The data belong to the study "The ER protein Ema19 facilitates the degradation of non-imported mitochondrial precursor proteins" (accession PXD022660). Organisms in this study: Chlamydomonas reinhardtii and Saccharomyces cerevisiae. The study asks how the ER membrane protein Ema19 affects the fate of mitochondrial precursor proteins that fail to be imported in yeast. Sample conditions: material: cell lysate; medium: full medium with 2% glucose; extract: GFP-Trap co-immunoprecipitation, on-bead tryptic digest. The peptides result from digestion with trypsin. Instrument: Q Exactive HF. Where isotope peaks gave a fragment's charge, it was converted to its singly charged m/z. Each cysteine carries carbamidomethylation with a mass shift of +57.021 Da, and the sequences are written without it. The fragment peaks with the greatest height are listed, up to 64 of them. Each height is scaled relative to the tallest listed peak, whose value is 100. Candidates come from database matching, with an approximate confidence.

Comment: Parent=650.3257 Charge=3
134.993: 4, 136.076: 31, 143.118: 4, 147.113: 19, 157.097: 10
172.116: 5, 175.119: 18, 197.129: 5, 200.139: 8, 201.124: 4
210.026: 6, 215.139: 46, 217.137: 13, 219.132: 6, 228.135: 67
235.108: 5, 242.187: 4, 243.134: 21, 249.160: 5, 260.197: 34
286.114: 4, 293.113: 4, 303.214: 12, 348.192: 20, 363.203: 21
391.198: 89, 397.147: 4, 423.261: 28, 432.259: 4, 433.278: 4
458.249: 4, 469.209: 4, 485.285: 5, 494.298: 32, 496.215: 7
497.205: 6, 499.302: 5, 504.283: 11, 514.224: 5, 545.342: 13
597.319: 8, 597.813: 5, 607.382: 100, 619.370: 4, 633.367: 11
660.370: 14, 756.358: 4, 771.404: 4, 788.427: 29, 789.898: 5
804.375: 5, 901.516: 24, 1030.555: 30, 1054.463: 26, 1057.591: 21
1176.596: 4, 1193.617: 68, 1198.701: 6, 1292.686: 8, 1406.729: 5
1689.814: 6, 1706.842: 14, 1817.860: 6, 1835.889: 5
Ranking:
1) LEEGNNVYEIQDLEKR 0.99
Chemical formula: C83H133N23O31; Precursor error: +0.8 ppm; Share of listed intensity explained: 38%; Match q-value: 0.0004; Protein's organism: Saccharomyces cerevisiae
Peak assignments:
134.993: 4 n/a, 136.076: 31 imm(Y), 143.118: 4 n/a, 147.113: 19 n/a, 157.097: 10 n/a
172.116: 5 n/a, 175.119: 18 y1, 197.129: 5 n/a, 200.139: 8 n/a, 201.124: 4 n/a
210.026: 6 n/a, 215.139: 46 a2, 217.137: 13 n/a, 219.132: 6 n/a, 228.135: 67 n/a
235.108: 5 n/a, 242.187: 4 n/a, 243.134: 21 b2, 249.160: 5 n/a, 260.197: 34 n/a
286.114: 4 int(GNN), 293.113: 4 n/a, 303.214: 12 y2, 348.192: 20 n/a, 363.203: 21 n/a
391.198: 89 n/a, 397.147: 4 n/a, 423.261: 28 n/a, 432.259: 4 y3, 433.278: 4 n/a
458.249: 4 n/a, 469.209: 4 n/a, 485.285: 5 n/a, 494.298: 32 n/a, 496.215: 7 n/a
497.205: 6 n/a, 499.302: 5 n/a, 504.283: 11 n/a, 514.224: 5 n/a, 545.342: 13 y4
597.319: 8 y9++, 597.813: 5 n/a, 607.382: 100 n/a, 619.370: 4 n/a, 633.367: 11 n/a
660.370: 14 y5, 756.358: 4 b7, 771.404: 4 y6-NH3, 788.427: 29 y6, 789.898: 5 n/a
804.375: 5 n/a, 901.516: 24 y7, 1030.555: 30 y8, 1054.463: 26 n/a, 1057.591: 21 n/a
1176.596: 4 y9-NH3, 1193.617: 68 y9, 1198.701: 6 n/a, 1292.686: 8 y10, 1406.729: 5 y11
1689.814: 6 y14-NH3, 1706.842: 14 y14, 1817.860: 6 y15-H2O, 1835.889: 5 y15